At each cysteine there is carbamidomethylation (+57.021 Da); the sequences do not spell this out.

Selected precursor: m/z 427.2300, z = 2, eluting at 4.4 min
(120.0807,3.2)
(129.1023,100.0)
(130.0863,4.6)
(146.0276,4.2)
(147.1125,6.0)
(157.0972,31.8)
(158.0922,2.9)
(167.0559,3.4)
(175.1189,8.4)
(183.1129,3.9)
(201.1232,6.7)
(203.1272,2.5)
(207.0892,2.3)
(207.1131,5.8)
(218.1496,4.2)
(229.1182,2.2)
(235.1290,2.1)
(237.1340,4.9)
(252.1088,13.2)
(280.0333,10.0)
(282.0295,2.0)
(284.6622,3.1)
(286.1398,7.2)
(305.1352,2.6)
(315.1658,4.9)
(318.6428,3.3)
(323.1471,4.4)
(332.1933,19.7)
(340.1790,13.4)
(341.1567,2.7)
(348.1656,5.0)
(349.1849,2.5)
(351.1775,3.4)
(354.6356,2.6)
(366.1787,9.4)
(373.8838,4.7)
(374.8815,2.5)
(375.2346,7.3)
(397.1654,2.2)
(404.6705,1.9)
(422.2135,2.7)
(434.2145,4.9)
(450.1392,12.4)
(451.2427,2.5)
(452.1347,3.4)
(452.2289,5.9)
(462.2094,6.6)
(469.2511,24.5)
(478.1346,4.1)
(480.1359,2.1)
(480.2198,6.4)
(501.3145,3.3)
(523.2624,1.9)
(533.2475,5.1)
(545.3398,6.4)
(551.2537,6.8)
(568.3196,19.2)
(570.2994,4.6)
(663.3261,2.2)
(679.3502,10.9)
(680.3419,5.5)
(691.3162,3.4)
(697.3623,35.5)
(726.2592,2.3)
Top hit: GVEVHNAK
Estimated probability: 99%
PTMs: none; Formula: C36H60N12O12; Theoretical neutral mass: 852.4454 Da; Error: +0.1 ppm; Matched intensity: 71%; Bonds covered: 6 of 7; Neutral mass: 852.445 Da; Peptide ends: one end was not made by the enzyme; Residues the ladder does not order: G1-V2
Peak annotations:
- 129.1023: a2
- 130.0863: y1-17
- 147.1125: y1
- 157.0972: b2
- 201.1232: y2-17
- 218.1496: y2
- 229.1182: internal VE
- 235.1290: y4^2+
- 237.1340: internal VH
- 252.1088: internal HN
- 284.6622: y5^2+
- 286.1398: b3
- 315.1658: y3-17
- 323.1471: internal HNA
- 332.1933: y3
- 340.1790: y6-18^2+
- 348.1656: internal EVH-18
- 349.1849: y6^2+
- 351.1775: internal VHN
- 366.1787: internal EVH
- 422.2135: internal VHNA
- 451.2427: y4-18
- 452.2289: y4-17
- 469.2511: y4
- 480.2198: internal EVHN
- 568.3196: y5
- 679.3502: y6-18
- 680.3419: y6-17
- 697.3623: y6

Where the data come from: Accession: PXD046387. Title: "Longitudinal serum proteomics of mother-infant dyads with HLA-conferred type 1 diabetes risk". Sample species: Homo sapiens. Sample details: material: cord blood serum; clinical group: HLA-conferred type 1 diabetes risk; time: birth. Protease for the digest: trypsin. Recorded with HCD fragmentation (instrument: Q Exactive HF).